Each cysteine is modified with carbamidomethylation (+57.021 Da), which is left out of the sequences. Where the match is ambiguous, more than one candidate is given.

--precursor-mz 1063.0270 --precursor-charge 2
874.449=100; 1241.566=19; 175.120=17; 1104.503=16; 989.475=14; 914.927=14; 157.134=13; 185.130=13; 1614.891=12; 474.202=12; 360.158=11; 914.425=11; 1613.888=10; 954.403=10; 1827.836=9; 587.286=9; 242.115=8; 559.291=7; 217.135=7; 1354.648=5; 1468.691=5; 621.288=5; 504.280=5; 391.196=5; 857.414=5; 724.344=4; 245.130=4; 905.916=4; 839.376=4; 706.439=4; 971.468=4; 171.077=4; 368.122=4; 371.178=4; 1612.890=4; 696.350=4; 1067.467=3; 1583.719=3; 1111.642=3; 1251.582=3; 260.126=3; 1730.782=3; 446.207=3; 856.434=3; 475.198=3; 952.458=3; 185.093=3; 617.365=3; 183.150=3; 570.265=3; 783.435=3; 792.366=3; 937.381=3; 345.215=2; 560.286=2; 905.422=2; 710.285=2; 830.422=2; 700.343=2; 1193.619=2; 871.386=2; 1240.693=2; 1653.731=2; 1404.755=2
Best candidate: ALLPFDNLHDDPCLLTN[Deamidated]R (secure)
Mods: deamidation on N17; Elemental formula: C93H145N25O30S; Monoisotopic mass: 2124.0310 Da; Precursor mass error: +4.0 ppm; Explained intensity: 72%; Cleavages seen: 14 of 17; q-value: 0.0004; Precursor neutral mass: 2124.039 Da; Order not fixed by the main ion series: A1-L2, P12-C13, T16-N17
Interpreted peaks: 175.120 (y1), 391.196 (y3), 504.280 (y4), 617.365 (y5), 874.449 (y7), 989.475 (y8), 1104.503 (y9), 1241.566 (y10), 621.288 (y10++), 1354.648 (y11), 1468.691 (y12), 1583.719 (y13), 792.366 (y13++), 1730.782 (y14), 1827.836 (y15), 914.425 (y15++), 185.130 (b2), 856.434 (y7-H2O), 971.468 (y8-H2O), 905.422 (y15-H2O++), 905.916 (y15-NH3++), 157.134 (a2), 217.135 (int. PF-CO), 245.130 (int. PF), 360.158 (int. PFD), 368.122 (int. HDD), 371.178 (int. PCL), 474.202 (int. PFDN), 587.286 (int. PFDNL), 724.344 (int. PFDNLH), 914.927 (y15++ iso1)

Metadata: The sample was sourced from Homo sapiens. Decellularized human lung and lymph node extracellular matrix scaffolds were profiled by proteomics to define tissue-specific ECM composition. The scaffolds serve as a model of metastatic colonization by cholangiocarcinoma organoids. This deposit covers the decellularized tissue samples, label-free. Protease used: trypsin. Tandem mass spectra were obtained on Orbitrap Fusion Lumos by means of HCD fragmentation.